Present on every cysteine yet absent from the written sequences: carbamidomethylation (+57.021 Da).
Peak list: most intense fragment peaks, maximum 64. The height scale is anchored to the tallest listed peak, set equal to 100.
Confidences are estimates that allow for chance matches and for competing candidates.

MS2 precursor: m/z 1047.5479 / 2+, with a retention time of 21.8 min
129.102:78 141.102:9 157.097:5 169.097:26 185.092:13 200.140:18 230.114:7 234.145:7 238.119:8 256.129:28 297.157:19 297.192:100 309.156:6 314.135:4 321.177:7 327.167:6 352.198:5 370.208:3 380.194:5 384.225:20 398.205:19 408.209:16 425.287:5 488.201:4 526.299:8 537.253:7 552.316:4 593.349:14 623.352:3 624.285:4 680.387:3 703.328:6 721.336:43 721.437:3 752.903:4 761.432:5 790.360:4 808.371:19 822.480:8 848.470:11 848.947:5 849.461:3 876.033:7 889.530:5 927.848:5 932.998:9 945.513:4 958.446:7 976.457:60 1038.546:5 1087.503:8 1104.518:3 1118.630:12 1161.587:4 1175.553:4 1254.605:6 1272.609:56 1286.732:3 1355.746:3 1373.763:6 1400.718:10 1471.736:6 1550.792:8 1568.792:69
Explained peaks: 234.15 = y2 +SK, 321.18 = y3 +S, 408.21 = y4 +S, 537.25 = y5 +E, 624.29 = y6 +S, 721.34 = y7 +P, 808.37 = y8 +S, 976.46 = y10 +PA, 1104.52 = y11 +Q, 1175.55 = y12 +A, 1272.61 = y13 +P, 1471.74 = y15 +AK, 1568.79 = y16 +P, 848.95 = y17^2 +K, 933.00 = y19^2 +PA, 230.11 = b3 +AAS, 327.17 = b4 +P, 398.21 = b5 +A, 526.30 = b6 +K, 623.35 = b7 +P, 822.48 = b9 +AK, 1118.63 = b12 +PAQ, 1286.73 = b14 +PA, 1373.76 = b15 +S, 129.10 = y1-H2O, 703.33 = y7-H2O, 790.36 = y8-H2O, 958.45 = y10-H2O, 1087.50 = y11-NH3, 1254.61 = y13-H2O, 1550.79 = y16-H2O, 309.16 = b4-H2O, 380.19 = b5-H2O, 1355.75 = b15-H2O, 370.21 = a5, 1038.55 = parent-H2O^2, 141.10 = int. PA-CO, 157.10 = int. SP-CO, 169.10 = int. PA, 185.09 = int. SP, 200.14 = int. AK, 238.12 = int. ASP-H2O, 256.13 = int. ASP, 297.16 = int. PAQ, 297.19 = int. PAK, 314.14 = int. PSE, 384.23 = int. SPAK, 425.29 = int. KPAK, 488.20 = int. PSESS
Rank 1: AASPAKPAKPAQPASPSESSSK (99%)
PTMs: none | Formula: C89H148N26O32 | Error: +2.8 ppm | Matched intensity: 90% | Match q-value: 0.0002 | Species: Treponema denticola | Observed mass: 2093.081 Da

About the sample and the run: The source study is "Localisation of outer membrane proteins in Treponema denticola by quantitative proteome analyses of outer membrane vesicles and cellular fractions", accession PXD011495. Species sampled: Treponema denticola ATCC 35405. Conditions of this sample: strain: ATCC 35405. Digestion was done with trypsin. Mass spectrometer used: Q Exactive.